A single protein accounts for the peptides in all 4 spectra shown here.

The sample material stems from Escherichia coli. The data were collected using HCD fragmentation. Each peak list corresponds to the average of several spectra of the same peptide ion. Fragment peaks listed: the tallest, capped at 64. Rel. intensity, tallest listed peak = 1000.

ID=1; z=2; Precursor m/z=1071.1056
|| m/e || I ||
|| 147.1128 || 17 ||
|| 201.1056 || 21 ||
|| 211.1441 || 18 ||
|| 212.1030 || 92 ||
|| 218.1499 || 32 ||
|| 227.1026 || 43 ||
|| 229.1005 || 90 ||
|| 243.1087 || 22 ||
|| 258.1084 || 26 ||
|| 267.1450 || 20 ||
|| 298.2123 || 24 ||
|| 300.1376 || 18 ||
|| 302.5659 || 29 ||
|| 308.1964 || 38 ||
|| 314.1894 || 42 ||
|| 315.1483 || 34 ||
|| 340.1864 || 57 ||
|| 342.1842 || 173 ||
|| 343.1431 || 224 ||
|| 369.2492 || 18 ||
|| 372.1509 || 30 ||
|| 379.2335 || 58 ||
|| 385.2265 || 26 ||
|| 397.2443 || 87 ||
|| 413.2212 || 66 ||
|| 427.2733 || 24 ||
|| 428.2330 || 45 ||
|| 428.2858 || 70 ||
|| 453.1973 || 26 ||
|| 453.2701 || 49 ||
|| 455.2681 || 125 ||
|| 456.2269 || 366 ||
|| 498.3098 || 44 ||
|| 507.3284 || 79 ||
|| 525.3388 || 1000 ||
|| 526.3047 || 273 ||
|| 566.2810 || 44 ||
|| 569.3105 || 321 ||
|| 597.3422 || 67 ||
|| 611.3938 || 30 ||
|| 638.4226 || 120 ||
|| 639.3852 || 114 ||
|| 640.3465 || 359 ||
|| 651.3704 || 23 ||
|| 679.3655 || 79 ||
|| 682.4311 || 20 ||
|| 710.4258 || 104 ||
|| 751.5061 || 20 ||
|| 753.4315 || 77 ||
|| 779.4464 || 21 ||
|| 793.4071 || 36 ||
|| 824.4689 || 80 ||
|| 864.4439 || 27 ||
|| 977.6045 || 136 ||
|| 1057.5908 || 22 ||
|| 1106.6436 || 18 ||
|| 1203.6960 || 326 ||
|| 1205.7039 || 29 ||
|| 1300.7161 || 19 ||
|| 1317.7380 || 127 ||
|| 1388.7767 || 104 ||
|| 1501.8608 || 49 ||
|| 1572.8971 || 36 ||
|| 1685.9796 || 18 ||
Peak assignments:
| m/z | ion |
|---|---|
| 147.1128 | y1 +K |
| 218.1499 | y2 +A |
| 428.2858 | y4 +PL |
| 525.3388 | y5 +P |
| 638.4226 | y6 +L |
| 751.5061 | y7 +I |
| 977.6045 | y9 +PE |
| 1106.6436 | y10 +E |
| 1203.6960 | y11 +P |
| 1317.7380 | y12 +N |
| 1388.7767 | y13 +A |
| 1501.8608 | y14 +L |
| 1572.8971 | y15 +A |
| 1685.9796 | y16 +L |
| 212.1030 | b2 +(carb)-AP |
| 343.1431 | b3 +M |
| 456.2269 | b4 +I |
| 569.3105 | b5 +L |
| 640.3465 | b6 +A |
| 753.4315 | b7 +L |
| 824.4689 | b8 +A |
| 1300.7161 | y12-NH3 |
| 315.1483 | a3 |
| 428.2330 | a4 |
| 201.1056 | int(PM-CO) |
| 211.1441 | int(LP) |
| 227.1026 | int(PE) |
| 229.1005 | int(PM) |
| 298.2123 | int(ILA) |
| 308.1964 | int(LPP) |
| 340.1864 | int(PEI) |
| 342.1842 | int(PMI) |
| 369.2492 | int(LALA) |
| 379.2335 | int(PPLA) |
| 453.1973 | int(PEPE) |
| 453.2701 | int(PEIL) |
| 455.2681 | int(PMIL) |
| 526.3047 | int(PMILA) |
| 566.2810 | int(PEPEI) |
| 639.3852 | int(PMILAL) |
| 679.3655 | int(PEPEIL) |
Matches:
  (carb)-APMILALANPEPEILPPLAK: 99%

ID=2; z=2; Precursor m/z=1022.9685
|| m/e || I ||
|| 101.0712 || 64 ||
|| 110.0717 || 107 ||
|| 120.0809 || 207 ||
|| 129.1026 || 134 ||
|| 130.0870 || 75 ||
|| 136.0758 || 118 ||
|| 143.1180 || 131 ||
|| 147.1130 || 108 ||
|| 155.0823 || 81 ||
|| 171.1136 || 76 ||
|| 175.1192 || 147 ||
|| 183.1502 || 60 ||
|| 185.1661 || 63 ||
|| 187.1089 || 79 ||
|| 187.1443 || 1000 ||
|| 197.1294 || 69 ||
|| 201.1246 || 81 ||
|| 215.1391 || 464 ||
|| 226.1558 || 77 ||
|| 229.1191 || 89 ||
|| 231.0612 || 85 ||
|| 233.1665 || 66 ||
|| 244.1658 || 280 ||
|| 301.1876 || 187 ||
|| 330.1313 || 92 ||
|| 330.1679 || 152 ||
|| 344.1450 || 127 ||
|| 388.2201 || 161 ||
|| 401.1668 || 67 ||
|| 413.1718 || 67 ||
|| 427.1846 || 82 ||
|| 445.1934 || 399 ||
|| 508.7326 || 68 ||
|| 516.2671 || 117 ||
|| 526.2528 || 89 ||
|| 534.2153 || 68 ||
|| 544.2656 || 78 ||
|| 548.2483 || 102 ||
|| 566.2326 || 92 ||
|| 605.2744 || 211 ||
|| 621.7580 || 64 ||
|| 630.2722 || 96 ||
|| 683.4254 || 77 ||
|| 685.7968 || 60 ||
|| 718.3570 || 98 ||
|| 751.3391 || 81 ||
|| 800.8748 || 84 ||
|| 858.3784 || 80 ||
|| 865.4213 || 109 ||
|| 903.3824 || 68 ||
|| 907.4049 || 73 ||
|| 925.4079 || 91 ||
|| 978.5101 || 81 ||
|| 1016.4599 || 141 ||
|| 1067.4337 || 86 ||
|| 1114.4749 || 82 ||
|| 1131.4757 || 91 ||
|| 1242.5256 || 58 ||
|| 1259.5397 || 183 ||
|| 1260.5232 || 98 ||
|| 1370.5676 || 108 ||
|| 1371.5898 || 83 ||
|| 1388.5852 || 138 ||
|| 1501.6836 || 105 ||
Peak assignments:
| m/z | ion |
|---|---|
| 147.1130 | y1 +K |
| 244.1658 | y2 +P |
| 301.1876 | y3 +G |
| 388.2201 | y4 +S |
| 548.2483 | y5 +C(cam) |
| 605.2744 | y6 +G |
| 718.3570 | y7 +L |
| 865.4213 | y8 +F |
| 978.5101 | y9 +I |
| 1131.4757 | y10 +D(k) |
| 1259.5397 | y12 +GA |
| 630.2722 | y12++ |
| 1388.5852 | y13 +E |
| 1501.6836 | y14 +I |
| 751.3391 | y14++ |
| 800.8748 | y15++ +V |
| 858.3784 | y16++ +D |
| 215.1391 | b2 +TL |
| 330.1679 | b3 +D |
| 445.1934 | b4 +D |
| 544.2656 | b5 +V |
| 1067.4337 | b10 |
| 129.1026 | y1-H2O |
| 130.0870 | y1-NH3 |
| 226.1558 | y2-H2O |
| 1114.4749 | y10-NH3 |
| 1242.5256 | y12-NH3 |
| 621.7580 | y12-NH3++ |
| 1370.5676 | y13-H2O |
| 1371.5898 | y13-NH3 |
| 685.7968 | y13-H2O++ |
| 907.4049 | y17-NH3++ |
| 197.1294 | b2-H2O |
| 427.1846 | b4-H2O |
| 526.2528 | b5-H2O |
| 187.1443 | a2 |
| 516.2671 | a5 |
| 143.1180 | int(LG-CO) |
| 155.0823 | int(GP) |
| 171.1136 | int(LG) |
| 201.1246 | int(LD-CO) |
| 229.1191 | int(LD) |
| 231.0612 | int(DD) |
| 330.1313 | int(DDV) |
| 344.1450 | int(LDD) |
| 120.0809 | imm F |
| 1260.5232 | y12 iso1 |
Matches:
  TLDDVIEGADIFLGC(cam)SGPK, carrying a potassium ion in place of a proton (+37.956 Da) at an undetermined site: 99%

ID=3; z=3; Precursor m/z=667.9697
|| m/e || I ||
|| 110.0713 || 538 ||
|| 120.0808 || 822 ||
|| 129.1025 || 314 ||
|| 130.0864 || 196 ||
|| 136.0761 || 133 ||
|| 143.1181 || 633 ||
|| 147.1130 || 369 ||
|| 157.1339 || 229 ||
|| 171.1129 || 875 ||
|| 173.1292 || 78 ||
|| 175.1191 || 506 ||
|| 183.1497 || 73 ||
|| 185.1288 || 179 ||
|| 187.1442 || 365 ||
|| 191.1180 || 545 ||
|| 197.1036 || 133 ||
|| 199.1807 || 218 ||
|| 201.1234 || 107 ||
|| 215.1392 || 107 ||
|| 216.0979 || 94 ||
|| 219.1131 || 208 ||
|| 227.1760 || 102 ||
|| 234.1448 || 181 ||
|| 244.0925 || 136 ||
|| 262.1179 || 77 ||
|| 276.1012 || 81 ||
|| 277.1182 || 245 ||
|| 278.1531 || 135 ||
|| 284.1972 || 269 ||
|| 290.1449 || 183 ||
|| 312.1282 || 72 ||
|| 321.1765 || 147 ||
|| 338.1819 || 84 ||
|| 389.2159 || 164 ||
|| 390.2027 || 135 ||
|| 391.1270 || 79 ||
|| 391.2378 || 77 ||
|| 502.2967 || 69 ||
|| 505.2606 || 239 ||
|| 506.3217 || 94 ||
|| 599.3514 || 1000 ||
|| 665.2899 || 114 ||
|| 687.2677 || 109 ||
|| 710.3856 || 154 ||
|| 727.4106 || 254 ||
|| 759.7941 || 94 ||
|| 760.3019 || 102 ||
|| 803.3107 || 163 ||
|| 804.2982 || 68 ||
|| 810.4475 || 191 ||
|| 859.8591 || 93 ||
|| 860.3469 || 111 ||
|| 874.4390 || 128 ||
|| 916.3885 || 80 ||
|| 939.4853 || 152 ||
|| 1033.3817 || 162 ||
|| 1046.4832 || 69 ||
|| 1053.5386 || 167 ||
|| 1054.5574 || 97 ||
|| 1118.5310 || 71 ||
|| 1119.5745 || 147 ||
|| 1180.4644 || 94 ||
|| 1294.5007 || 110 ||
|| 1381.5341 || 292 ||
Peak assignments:
| m/z | ion |
|---|---|
| 147.1130 | y1 +K |
| 234.1448 | y2 +S |
| 321.1765 | y3 +S |
| 505.2606 | y5 +PS |
| 665.2899 | y6 +C(cam) |
| 1033.3817 | y10 |
| 1180.4644 | y11 +F |
| 1294.5007 | y12 +N |
| 1381.5341 | y13 +S |
| 759.7941 | y14++ +H |
| 803.3107 | y15++ +S |
| 859.8591 | y16++ +L |
| 916.3885 | y17++ +L |
| 171.1129 | b2 +VA |
| 284.1972 | b3 +L |
| 129.1025 | y1-H2O |
| 130.0864 | y1-NH3 |
| 390.2027 | y4-H2O |
| 143.1181 | a2 |
| 157.1339 | int(AL-CO) |
| 173.1292 | int(LS-CO) |
| 185.1288 | int(AL) |
| 199.1807 | int(LL-CO) |
| 201.1234 | int(LS) |
| 227.1760 | int(LL) |
| 262.1179 | int(NF) |
| 312.1282 | int(SHS) |
| 338.1819 | int(LSH) |
| 110.0713 | imm H |
| 120.0808 | imm F |
| 760.3019 | y14++ iso1 |
| 860.3469 | y16++ iso1 |
Matches:
  VALLSHSNFGSSDC(cam)PSSSK and a sodium ion in place of a proton (+21.982 Da), position not fixed by the fragments: 99%

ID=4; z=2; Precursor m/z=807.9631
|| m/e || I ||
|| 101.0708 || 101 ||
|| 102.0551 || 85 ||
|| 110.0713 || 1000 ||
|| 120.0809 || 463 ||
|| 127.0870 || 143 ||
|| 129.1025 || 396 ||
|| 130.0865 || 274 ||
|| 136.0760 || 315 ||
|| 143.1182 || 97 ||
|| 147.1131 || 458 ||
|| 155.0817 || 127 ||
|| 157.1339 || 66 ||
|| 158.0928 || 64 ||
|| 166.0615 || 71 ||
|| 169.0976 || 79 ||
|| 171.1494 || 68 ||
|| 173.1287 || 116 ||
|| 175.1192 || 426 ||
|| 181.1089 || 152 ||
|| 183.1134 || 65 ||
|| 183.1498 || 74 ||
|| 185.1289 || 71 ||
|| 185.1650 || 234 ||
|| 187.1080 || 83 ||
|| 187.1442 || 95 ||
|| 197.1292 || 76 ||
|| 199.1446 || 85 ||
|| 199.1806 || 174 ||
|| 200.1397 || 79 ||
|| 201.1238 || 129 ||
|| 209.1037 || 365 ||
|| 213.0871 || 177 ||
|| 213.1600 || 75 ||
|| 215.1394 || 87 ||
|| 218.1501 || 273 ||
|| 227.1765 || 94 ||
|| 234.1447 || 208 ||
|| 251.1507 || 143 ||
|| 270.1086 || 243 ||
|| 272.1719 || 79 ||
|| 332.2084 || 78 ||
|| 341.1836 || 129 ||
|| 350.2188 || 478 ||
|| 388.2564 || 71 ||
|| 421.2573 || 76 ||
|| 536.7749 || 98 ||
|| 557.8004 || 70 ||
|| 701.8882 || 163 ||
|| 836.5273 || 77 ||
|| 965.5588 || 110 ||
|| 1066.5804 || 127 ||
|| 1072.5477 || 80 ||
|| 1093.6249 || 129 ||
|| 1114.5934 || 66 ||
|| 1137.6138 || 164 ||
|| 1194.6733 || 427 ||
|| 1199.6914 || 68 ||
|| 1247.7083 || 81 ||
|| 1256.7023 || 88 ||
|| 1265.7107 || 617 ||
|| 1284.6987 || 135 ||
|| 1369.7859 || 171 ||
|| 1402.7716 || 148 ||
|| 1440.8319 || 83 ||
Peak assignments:
| m/z | ion |
|---|---|
| 147.1131 | y1 +K |
| 218.1501 | y2 +A |
| 388.2564 | y4 +GL |
| 965.5588 | y9 |
| 1093.6249 | y10 +Q |
| 1194.6733 | y11 +T |
| 1265.7107 | y12 +A |
| 1402.7716 | y13 +H |
| 701.8882 | y13++ |
| 213.1600 | b2 +VL |
| 350.2188 | b3 +H |
| 421.2573 | b4 +A |
| 1114.5934 | b10 |
| 557.8004 | b10++ |
| 1284.6987 | b12 +LG |
| 129.1025 | y1-H2O |
| 130.0865 | y1-NH3 |
| 200.1397 | y2-H2O |
| 201.1238 | y2-NH3 |
| 1247.7083 | y12-H2O |
| 332.2084 | b3-H2O |
| 185.1650 | a2 |
| 1256.7023 | a12 |
| 157.1339 | int(LA-CO) |
| 181.1089 | int(HA-CO) |
| 185.1289 | int(LA) |
| 187.1442 | int(TL-CO) |
| 197.1292 | int(TL-H2O) |
| 209.1037 | int(HA) |
| 215.1394 | int(TL) |
| 251.1507 | int(LH) |
| 101.0708 | imm Q |
| 110.0713 | imm H |
Matches:
  VLHATQELVTLGLAK with a sodium ion in place of a proton (+21.982 Da) (unlocalised): 99%

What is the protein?
NADP-dependent malic enzyme (maeB, P76558).

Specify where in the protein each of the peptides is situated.
TLDDVIEGADIFLGCSGPK (249-267), APMILALANPEPEILPPLAK (280-299), VLHATQELVTLGLAK (455-469), VALLSHSNFGSSDCPSSSK (629-647).

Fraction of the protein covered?
Coverage 10% (73/759 residues).